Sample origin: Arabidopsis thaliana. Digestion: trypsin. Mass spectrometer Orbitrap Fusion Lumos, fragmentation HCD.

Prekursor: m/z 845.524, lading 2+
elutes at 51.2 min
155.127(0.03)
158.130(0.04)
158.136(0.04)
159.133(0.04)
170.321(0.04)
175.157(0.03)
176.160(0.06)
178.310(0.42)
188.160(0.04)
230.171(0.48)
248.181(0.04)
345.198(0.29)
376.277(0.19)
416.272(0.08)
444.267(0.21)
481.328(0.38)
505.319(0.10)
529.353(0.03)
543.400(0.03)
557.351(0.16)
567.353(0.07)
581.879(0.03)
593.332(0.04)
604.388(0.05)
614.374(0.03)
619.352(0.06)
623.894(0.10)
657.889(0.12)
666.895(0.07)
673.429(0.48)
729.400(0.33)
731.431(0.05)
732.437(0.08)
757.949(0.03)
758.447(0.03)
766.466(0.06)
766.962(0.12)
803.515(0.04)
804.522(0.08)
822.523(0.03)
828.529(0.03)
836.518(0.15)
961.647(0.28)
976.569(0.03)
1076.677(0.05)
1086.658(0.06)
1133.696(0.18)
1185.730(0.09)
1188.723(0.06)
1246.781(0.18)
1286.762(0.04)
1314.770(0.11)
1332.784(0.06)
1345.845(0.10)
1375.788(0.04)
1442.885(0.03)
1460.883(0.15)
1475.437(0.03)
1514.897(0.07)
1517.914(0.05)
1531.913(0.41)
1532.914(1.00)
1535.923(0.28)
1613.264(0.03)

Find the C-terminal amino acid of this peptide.
That is lysine (K).

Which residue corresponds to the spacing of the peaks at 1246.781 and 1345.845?
For a gap of 99.064, the match is valine (V), with residue mass 99.068.

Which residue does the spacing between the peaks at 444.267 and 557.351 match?
The observed gap, 113.084, agrees with the residue mass of leucine or isoleucine (L/I), 113.084.

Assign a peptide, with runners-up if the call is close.
(+229.16)-DVLGDK(+229.16)VEK(+229.16)
Estimated confidence: confident
Other contenders: none found

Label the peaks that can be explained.
y1 376.277, y2 505.319, y3 604.388, y4 961.647, y4^2 481.328, y5 1076.677, y6 1133.696, y6^2 567.353, y7 1246.781, y7^2 623.894, y8 1345.845, y8^2 673.429, b1 345.198, b2 444.267, b3 557.351, b4 614.374, b5 729.400, b6 1086.658, b7 1185.730, b8 1314.770, b8^2 657.889, a2 416.272, a3 529.353, parent-H2O^2 836.518, whole tag 230.171

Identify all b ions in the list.
b1, b2, b3, b4, b5, b6, b7 and b8.

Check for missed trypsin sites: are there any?
Cleavage did not occur after K6; the total is 1.

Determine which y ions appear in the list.
y1, y2, y3, y4, y5, y6, y7 and y8.